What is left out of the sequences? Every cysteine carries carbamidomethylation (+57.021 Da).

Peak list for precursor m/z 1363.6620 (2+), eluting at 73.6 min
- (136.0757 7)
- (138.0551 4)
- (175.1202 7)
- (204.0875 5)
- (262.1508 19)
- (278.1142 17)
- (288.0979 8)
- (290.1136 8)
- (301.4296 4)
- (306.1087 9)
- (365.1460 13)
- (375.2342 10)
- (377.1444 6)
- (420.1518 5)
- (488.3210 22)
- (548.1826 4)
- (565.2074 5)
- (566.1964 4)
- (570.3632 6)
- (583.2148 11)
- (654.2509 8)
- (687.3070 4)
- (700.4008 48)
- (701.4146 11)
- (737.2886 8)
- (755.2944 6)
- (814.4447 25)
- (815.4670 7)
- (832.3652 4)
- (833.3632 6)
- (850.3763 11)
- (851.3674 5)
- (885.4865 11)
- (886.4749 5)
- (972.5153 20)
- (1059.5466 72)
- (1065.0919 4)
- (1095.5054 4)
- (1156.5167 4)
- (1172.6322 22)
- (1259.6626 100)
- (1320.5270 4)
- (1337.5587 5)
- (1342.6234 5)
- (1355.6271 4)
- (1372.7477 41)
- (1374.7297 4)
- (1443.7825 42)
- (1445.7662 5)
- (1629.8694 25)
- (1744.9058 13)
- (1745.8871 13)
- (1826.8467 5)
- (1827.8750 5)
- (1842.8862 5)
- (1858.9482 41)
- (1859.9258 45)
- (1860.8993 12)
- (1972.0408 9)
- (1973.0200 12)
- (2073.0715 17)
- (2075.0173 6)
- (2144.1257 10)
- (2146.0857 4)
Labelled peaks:
175.1202  y1
262.1508  y2
375.2342  y3
488.3210  y4
700.4008  y6
814.4447  y7
885.4865  y8
972.5153  y9
1059.5466  y10
1172.6322  y11
1259.6626  y12
1372.7477  y13
1443.7825  y14
1629.8694  y15
1744.9058  y16
1858.9482  y17
1972.0408  y18
2073.0715  y19
2144.1257  y20
278.1142  b2
365.1460  b3
583.2148  b4
654.2509  b5
755.2944  b6
565.2074  b4-H2O
566.1964  b4-NH3
737.2886  b6-H2O
850.3763  b7-H2O
851.3674  b7-NH3
1337.5587  b11-NH3
288.0979  int(SW[Dioxidation]-H2O)
290.1136  int(W[Dioxidation]A)
306.1087  int(SW[Dioxidation])
377.1444  int(SW[Dioxidation]A)
420.1518  int(NSW[Dioxidation])
136.0757  immonium Y
Top candidate: YNSW[Dioxidation]ATINDWAISISSANPDLISR
P(correct): 90%
Molecular formula: C120H180N32O41
Calculated monoisotopic mass: 2725.2984 Da
Error: +4.1 ppm
Matched intensity: 78%
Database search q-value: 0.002
Source protein: Carboxypeptidase B (cpb1, F1QJN9)
Position in protein: 117-140
Residues whose order the peaks leave open: Y1-N2, P19-D20

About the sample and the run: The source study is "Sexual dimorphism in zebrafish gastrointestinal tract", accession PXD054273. Sample origin: Danio rerio. Sample conditions: material: gastrointestinal tract. Protease used: trypsin. Instrument used: Q Exactive HF. Fragmentation used: HCD.